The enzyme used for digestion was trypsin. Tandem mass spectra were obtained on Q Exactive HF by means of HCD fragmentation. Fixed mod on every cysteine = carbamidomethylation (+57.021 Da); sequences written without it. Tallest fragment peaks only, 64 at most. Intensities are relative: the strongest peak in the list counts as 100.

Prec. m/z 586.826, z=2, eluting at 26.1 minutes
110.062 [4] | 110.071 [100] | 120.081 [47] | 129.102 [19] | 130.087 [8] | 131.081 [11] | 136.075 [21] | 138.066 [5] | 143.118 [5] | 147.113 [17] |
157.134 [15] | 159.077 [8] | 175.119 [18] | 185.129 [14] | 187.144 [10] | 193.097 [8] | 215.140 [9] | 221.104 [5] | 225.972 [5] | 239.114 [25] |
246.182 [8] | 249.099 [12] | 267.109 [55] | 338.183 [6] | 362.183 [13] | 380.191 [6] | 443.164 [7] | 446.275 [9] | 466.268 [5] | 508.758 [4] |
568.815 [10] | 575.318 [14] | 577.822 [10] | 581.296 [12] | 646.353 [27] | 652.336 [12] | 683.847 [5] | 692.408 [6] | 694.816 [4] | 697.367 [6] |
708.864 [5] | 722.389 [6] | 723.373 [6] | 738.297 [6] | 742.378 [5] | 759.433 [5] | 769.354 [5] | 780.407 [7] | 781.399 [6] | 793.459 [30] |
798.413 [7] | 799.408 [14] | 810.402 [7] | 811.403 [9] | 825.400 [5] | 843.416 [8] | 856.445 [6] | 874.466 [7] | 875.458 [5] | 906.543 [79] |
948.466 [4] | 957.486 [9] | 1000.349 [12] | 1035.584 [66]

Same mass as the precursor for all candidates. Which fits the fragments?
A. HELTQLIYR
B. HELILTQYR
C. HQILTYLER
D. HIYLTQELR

A, peptide HELTQLIYR. b and y ions that find a matching peak: 9 for A, 7 for B, 2 for C and 4 for D.

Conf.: 0.99
Peak labels: 175.119 y1+ | 338.183 y2+ | 692.408 y5+ | 793.459 y6+ | 906.543 y7+ | 1035.584 y8+ | 267.109 b2+ | 380.191 b3+ | 722.389 b6+ | 249.099 b2-H2O+ | 362.183 b3-H2O+ | 239.114 a2+ | 577.822 precursor-H2O++ | 187.144 internal LT-CO | 215.140 internal LT | 110.071 immonium H | 136.075 immonium Y
Further peaks fit a co-eluting peptide: ASGLRPDTFSAADGYVK [z=3] - 147.113 y1+ | 159.077 b2+ | 246.182 y2+ | 466.268 y4+ | 581.296 y5+ | 652.336 y6+ | 697.367 b7+ | 723.373 y7+ | 798.413 b8+ | 810.402 y8+